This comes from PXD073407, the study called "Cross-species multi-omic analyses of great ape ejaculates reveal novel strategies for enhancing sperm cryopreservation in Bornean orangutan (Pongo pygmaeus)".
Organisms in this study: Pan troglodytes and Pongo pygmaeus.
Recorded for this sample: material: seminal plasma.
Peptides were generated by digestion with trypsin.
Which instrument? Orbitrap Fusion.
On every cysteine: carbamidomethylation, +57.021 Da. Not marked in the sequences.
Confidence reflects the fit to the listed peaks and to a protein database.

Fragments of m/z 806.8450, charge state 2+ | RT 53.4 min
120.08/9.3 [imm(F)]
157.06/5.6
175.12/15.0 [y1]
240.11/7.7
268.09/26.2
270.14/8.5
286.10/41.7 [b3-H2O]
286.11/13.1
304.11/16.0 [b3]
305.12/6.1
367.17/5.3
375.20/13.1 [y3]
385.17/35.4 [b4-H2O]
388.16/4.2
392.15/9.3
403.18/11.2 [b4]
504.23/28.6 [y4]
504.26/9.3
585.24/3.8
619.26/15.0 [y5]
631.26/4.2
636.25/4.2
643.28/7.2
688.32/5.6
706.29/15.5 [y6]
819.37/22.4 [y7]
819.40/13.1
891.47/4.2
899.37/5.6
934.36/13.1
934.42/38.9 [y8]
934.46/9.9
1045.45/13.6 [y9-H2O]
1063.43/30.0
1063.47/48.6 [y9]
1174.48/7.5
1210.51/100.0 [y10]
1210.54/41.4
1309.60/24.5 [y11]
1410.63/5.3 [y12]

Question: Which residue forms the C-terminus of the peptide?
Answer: Arginine, R.

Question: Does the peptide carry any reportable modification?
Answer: None to report.

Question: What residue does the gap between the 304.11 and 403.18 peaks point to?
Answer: The match is valine (V): gap 99.07, residue mass 99.07.

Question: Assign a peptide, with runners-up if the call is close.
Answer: DSTVFEDLSDEAER, probability 0.99

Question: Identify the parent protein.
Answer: Lactotransferrin (CK820_G0005229, A0A2J8PAE9, Pan troglodytes), residues 242 to 255; the same sequence is also encoded elsewhere (other genes: 1).